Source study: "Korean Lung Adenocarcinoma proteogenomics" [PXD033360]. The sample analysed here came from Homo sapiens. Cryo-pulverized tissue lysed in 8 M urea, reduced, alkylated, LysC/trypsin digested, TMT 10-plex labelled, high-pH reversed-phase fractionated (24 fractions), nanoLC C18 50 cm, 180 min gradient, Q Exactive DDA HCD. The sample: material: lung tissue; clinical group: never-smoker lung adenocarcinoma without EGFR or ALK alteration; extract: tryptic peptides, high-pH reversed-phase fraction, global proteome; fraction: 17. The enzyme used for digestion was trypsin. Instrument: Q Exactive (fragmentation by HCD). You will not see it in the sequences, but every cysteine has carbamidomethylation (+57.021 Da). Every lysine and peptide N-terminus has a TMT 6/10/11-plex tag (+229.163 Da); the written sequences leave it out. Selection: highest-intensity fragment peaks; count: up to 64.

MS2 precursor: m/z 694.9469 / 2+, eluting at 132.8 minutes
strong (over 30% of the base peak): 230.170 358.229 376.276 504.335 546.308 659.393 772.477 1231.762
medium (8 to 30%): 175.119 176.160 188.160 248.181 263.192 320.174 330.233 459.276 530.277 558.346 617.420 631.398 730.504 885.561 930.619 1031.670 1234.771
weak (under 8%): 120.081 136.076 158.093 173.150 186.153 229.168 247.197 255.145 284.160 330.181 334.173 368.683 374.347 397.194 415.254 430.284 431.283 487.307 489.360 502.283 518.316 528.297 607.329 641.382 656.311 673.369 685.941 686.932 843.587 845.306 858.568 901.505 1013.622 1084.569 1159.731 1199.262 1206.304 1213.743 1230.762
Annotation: 230.17 [cleaved tag] | 330.23 [a1] | 358.23 [b1] | 376.28 [y1] | 415.25 [int TSIL] | 431.28 [a2] | 459.28 [b2] | 487.31 [y2-17] | 504.34 [y2] | 518.32 [a3] | 528.30 [b3-18] | 546.31 [b3] | 617.42 [y3] | 631.40 [a4] | 641.38 [b4-18] | 659.39 [b4] | 685.94 [parent-18^2] | 730.50 [y4] | 772.48 [b5] | 843.59 [y5] | 885.56 [b6] | 930.62 [y6] | 1013.62 [b7] | 1031.67 [y7]
Possible peptides:
  QTSILIQK [confident]
Modified residues: only the fixed ones
Elemental formula: C57[13C]8H115N13[15N]2O17
Precursor error: -0.9 ppm
Share of listed intensity explained: 68%
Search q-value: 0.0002
Protein: Serine protease inhibitor Kazal-type 1 (SPINK1, P00995)
Residues: 68-75
Order not shown by the fragments: none